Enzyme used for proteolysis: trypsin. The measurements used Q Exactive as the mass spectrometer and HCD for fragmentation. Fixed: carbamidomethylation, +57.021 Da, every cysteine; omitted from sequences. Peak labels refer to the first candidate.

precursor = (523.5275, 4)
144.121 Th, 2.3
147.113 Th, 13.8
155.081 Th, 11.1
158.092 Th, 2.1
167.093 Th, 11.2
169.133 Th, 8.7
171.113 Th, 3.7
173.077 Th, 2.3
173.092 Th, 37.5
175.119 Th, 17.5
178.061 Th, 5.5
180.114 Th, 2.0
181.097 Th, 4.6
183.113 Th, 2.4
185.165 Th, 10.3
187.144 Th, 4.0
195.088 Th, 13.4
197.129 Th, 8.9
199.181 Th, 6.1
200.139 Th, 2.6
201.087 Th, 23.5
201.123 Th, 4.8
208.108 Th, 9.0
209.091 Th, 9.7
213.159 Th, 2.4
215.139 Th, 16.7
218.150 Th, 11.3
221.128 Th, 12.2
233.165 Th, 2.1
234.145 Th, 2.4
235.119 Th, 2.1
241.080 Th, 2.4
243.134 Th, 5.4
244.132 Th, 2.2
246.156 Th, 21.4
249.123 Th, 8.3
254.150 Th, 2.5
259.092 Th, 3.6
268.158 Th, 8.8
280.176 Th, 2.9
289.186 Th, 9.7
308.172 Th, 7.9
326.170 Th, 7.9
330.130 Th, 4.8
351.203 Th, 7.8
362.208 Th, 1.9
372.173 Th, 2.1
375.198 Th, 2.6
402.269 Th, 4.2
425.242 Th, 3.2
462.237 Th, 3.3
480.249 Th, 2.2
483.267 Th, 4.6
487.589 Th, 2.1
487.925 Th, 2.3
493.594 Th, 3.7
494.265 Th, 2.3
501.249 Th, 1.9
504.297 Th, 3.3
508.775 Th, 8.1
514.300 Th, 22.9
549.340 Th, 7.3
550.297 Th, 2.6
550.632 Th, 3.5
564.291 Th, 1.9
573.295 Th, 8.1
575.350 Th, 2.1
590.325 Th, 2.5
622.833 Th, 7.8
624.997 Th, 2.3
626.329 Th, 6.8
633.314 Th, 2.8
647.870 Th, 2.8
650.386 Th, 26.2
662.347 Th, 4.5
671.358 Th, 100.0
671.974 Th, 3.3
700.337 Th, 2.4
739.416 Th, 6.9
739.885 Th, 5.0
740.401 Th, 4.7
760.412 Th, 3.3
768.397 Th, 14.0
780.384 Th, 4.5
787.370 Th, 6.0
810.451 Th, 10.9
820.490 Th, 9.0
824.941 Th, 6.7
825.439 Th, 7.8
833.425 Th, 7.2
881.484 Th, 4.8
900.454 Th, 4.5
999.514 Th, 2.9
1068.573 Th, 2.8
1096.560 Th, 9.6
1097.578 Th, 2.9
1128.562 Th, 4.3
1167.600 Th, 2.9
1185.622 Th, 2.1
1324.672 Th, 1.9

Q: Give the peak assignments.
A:
158.09,y1-NH3+
167.09,int. GH-CO
169.13,int. PV-CO
171.11,int. LG
173.09,a2+
175.12,y1+
183.11,int. IS-H2O
185.17,int. VI-CO
195.09,int. GH
197.13,int. PV
201.09,b2+
201.12,int. IS
213.16,int. VI
215.14,int. EI-CO
235.12,int. HP
241.08,int. EE-H2O
243.13,int. EI
246.16,y2+
259.09,int. EE
308.17,int. LGH
326.17,int. PVE
330.13,b3+
372.17,int. EEI
375.20,y3+
425.24,int. PVEV
493.59,y13+++
508.78,y9++
550.30,y15+++
550.63,y15+++ M+1
564.29,y10-H2O++
573.30,y10++
622.83,y11++
662.35,y12-H2O++
671.36,y12++
700.34,y6-NH3+
739.89,y13++
768.40,y14++
787.37,y7-NH3+
824.94,y15++
825.44,y15++ M+1
881.48,y16++
900.45,y8-NH3+
999.51,y9-NH3+
1128.56,y10-NH3+
1324.67,y12-NH3+

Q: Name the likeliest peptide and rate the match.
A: AEEILGHPVEVISGREEAR (high)

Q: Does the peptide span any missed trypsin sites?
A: 1 in total, after R15.